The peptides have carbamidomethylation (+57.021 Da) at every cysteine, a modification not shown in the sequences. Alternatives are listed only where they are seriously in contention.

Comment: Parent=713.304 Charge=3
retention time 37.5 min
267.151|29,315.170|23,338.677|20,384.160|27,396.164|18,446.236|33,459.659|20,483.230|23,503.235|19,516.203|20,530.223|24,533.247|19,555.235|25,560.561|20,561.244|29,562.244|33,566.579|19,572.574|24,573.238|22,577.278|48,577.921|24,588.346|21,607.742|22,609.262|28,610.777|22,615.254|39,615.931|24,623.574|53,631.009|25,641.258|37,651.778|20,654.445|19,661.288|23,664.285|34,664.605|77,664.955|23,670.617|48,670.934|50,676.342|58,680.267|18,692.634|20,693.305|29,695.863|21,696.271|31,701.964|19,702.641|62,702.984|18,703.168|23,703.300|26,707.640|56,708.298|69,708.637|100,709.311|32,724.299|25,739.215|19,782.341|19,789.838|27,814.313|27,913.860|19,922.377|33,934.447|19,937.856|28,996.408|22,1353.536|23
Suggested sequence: FFEHFGDLSSADAVMNNAK plus a calcium ion in place of two protons (+37.947 Da), site not determined (confidence 0.40); something unlisted (confidence 0.60)
Measured neutral mass: 2136.890 Da
Fragment ions:
267.151|29 (a2),315.170|23 (y3-17),338.677|20 (y6^2),384.160|27 (?),396.164|18 (?),446.236|33 (y4),459.659|20 (?),483.230|23 (?),503.235|19 (?),516.203|20 (?),530.223|24 (?),533.247|19 (?),555.235|25 (?),560.561|20 (?),561.244|29 (b4),562.244|33 (?),566.579|19 (?),572.574|24 (?),573.238|22 (y11^2),577.278|48 (y5),577.921|24 (?),588.346|21 (?),607.742|22 (?),609.262|28 (?),610.777|22 (b11-18^2),615.254|39 (?),615.931|24 (?),623.574|53 (?),631.009|25 (?),641.258|37 (?),651.778|20 (?),654.445|19 (?),661.288|23 (?),664.285|34 (y18^3),664.605|77 (?),664.955|23 (?),670.617|48 (?),670.934|50 (?),676.342|58 (y6),680.267|18 (?),692.634|20 (?),693.305|29 (?),695.863|21 (?),696.271|31 (b12^2),701.964|19 (?),702.641|62 (?),702.984|18 (?),703.168|23 (?),703.300|26 (?),707.640|56 (p-17^3),708.298|69 (?),708.637|100 (?),709.311|32 (?),724.299|25 (?),739.215|19 (?),782.341|19 (?),789.838|27 (?),814.313|27 (?),913.860|19 (y17-17^2),922.377|33 (y17^2),934.447|19 (?),937.856|28 (?),996.408|22 (b18^2),1353.536|23 (?)

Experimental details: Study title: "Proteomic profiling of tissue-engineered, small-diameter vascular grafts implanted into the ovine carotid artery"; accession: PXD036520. The biological source of the sample is Ovis aries. Proteomic profiling of biodegradable small-diameter tissue-engineered vascular grafts explanted from the sheep carotid artery after long-term implantation, to find molecular signatures of graft remodelling or failure. Grafts are compared with intact contralateral carotid arteries from the same animals. Enzymatic digestion was performed using trypsin. Instrument | timsTOF Pro.